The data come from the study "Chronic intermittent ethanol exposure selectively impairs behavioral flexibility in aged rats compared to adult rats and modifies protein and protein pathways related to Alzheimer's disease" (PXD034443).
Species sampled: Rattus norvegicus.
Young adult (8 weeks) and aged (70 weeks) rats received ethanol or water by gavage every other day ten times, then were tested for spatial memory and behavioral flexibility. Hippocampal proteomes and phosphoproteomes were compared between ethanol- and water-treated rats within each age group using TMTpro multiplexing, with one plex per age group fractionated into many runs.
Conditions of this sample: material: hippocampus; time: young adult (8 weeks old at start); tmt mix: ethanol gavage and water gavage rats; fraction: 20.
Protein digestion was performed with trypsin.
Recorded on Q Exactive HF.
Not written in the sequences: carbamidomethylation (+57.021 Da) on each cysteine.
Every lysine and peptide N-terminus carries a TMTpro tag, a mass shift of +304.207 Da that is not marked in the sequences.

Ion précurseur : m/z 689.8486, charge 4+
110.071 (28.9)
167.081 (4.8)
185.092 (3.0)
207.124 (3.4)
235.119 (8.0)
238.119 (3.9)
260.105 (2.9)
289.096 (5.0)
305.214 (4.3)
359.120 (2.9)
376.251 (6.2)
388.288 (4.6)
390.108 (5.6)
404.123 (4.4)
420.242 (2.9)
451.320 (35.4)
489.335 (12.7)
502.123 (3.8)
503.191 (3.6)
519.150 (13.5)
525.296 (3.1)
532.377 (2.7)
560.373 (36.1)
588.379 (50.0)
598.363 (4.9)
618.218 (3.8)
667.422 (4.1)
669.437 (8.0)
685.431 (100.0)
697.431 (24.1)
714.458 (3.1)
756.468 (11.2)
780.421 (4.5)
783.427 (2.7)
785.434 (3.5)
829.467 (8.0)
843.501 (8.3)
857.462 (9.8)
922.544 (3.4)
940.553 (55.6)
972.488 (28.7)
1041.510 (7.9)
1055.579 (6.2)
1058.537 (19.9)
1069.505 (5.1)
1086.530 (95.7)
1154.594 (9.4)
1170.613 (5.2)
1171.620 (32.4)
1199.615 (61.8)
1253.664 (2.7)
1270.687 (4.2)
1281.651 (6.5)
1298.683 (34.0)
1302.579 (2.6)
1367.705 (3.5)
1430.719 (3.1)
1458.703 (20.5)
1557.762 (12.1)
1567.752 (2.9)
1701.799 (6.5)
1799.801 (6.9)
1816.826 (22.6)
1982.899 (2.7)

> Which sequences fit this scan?
ALAHCDNIVCQDDPSAPHK, 99%

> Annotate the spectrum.
Imm-H: 110.071
internal PS-18: 167.081
internal PS: 185.092
internal PH-28: 207.124
internal PH: 235.119
internal VC: 260.105
internal CQ: 289.096
whole tag: 305.214
internal QDD: 359.120
b1: 376.251
internal CDN: 390.108
internal CQD: 404.123
y1: 451.320
b2: 489.335
internal CDNI: 503.191
internal CQDD: 519.150
a3: 532.377
b3: 560.373
y2: 588.379
y3-18: 667.422
a4: 669.437
y3: 685.431
b4: 697.431
y4: 756.468
a5: 829.467
y5: 843.501
b5: 857.462
y6-18: 922.544
y6: 940.553
b6: 972.488
y7: 1055.579
a7: 1058.537
b7-17: 1069.505
b7: 1086.530
y8: 1170.613
a8: 1171.620
b8: 1199.615
a9: 1270.687
b9-17: 1281.651
b9: 1298.683
a10: 1430.719
b10: 1458.703
y11: 1557.762
b12: 1701.799
b13-17: 1799.801
b13: 1816.826
b15-18: 1982.899

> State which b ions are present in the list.
b1, b2, b3, b4, b5, b6, b7, b8, b9, b10, b12 and b13.

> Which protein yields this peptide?
Chondroitin sulfate proteoglycan 5 (Cspg5, Q9ERQ6), residues 508 to 526.

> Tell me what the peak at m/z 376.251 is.
m/z 376.251: b1, the first residue (A), charge 1+.